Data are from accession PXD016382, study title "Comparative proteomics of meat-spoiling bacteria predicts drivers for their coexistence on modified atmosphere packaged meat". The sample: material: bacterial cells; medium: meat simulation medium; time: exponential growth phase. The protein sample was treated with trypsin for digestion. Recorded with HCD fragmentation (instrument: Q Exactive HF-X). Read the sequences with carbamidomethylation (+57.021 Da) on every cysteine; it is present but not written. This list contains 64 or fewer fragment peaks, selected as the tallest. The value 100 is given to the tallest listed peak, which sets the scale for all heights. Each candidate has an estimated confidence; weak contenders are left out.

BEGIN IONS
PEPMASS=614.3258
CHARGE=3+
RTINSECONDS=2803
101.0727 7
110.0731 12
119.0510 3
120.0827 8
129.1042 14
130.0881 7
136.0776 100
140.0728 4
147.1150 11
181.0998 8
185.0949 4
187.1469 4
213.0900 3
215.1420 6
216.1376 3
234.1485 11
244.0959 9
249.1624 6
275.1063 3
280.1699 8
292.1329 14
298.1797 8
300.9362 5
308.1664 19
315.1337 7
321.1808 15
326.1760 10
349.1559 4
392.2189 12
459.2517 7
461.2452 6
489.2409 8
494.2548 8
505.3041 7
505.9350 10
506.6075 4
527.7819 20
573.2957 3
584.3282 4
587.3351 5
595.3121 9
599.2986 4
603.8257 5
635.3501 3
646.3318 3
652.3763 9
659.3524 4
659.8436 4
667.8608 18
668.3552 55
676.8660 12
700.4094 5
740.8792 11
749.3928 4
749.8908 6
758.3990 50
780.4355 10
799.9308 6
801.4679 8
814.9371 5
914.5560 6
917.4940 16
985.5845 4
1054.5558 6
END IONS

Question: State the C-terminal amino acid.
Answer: Lysine [K].

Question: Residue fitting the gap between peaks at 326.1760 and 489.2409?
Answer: A difference of 163.0649 is observed; it matches tyrosine (Y), residue mass 163.0633.

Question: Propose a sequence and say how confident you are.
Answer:
- [Gln->pyro-Glu]-QTIYQGLHHQFLASSK (0.99)

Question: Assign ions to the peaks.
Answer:
- 101.0727: immonium Q
- 110.0731: immonium H
- 120.0827: immonium F
- 129.1042: y1-18
- 130.0881: y1-17
- 136.0776: immonium Y
- 147.1150: y1
- 185.0949: a2
- 187.1469: internal-TI-28
- 213.0900: b2
- 215.1420: internal-TI
- 216.1376: y2-18
- 234.1485: y2
- 292.1329: internal-YQ
- 298.1797: a3
- 308.1664: b3-18
- 321.1808: y3
- 326.1760: b3
- 349.1559: internal-YQG
- 392.2189: y4
- 459.2517: y8(2+)
- 461.2452: a4
- 489.2409: b4
- 505.3041: y5
- 505.9350: y13(3+)
- 527.7819: y9(2+)
- 584.3282: y10(2+)
- 603.8257: y11-18(2+)
- 635.3501: y6-17
- 652.3763: y6
- 667.8608: y12-18(2+)
- 668.3552: y12-17(2+)
- 676.8660: y12(2+)
- 749.3928: y13-18(2+)
- 749.8908: y13-17(2+)
- 758.3990: y13(2+)
- 780.4355: y7
- 814.9371: y14(2+)
- 917.4940: y8
- 1054.5558: y9
Looks chimeric with: NEALTILNNAR [z=2] - b2 244.0959, b3 315.1337, y5 587.3351, y7 801.4679, y8 914.5560